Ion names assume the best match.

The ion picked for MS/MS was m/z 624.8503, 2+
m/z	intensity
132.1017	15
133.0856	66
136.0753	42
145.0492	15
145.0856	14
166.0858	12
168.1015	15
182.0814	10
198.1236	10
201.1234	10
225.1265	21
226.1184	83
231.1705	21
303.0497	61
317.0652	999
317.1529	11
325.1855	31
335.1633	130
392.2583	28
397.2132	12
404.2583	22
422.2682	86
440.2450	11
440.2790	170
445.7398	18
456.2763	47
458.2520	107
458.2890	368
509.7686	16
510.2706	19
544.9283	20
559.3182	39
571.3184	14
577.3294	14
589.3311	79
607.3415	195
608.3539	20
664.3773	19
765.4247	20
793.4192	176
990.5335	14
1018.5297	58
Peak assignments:
mz,ion
132.1017,y1
231.1705,y2
397.2132,b7++
445.7398,b8++
456.2763,y4
509.7686,b9++
510.2706,b9++ M+1
589.3311,y10++
664.3773,b6
765.4247,a7
793.4192,b7
990.5335,a9
1018.5297,b9
Call: APREPLEPQVL
Certainty: 90%
Elemental formula: C56H93N15O17
Precursor mass error: -1.1 ppm
Share of listed intensity explained: 16%
Bonds covered: 6 of 10
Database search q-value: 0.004
Source protein: Disintegrin and metalloproteinase domain-containing protein 15 (ADAM15, Q13444)
Position in protein: 39-49
Observed mass: 1247.686 Da

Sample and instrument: The specimen is from Homo sapiens. Conditions of this sample: strain: LP-1; material: cell line MHC class I immunopeptides; extract: 35% acetonitrile C18 elution. Protease treatment was omitted before the peptides were measured. Spectra were recorded on Q Exactive using HCD fragmentation.